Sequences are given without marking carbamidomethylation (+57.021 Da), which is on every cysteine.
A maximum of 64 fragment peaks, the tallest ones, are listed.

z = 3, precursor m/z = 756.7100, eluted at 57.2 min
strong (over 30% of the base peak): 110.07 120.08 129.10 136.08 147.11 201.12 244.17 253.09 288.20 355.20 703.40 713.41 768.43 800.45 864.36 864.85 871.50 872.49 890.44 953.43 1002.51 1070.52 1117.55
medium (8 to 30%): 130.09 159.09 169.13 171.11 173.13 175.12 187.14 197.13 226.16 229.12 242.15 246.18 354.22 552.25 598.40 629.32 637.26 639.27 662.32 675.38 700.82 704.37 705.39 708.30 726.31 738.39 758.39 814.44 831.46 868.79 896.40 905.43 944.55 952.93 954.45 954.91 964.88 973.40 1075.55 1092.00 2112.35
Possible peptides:
- (+43.01)-KMFTAGIDLMDMASDILQPK - 0.90
PTMs: carbamylation on the N-terminus
Theoretical neutral mass: 2267.1000 Da
Mass error: +3.6 ppm
Intensity explained: 37%
Cleavages seen: 8 of 19
Source protein: Delta(3,5)-Delta(2,4)-dienoyl-CoA isomerase, mitochondrial (ECH1, Q13011)
Residues: 112-131
Observed mass: 2267.108 Da
Peak annotations:
120.08,immonium F
129.10,y1-H2O
130.09,y1-NH3
147.11,y1
226.16,y2-H2O
242.15,int AGI
244.17,y2
354.22,y3-H2O
355.20,y3-NH3
598.40,y5
713.41,y6
800.45,y7
871.50,y8
1002.51,y9
1117.55,y10

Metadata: The sample originates from Homo sapiens. Fragmentation was done with HCD.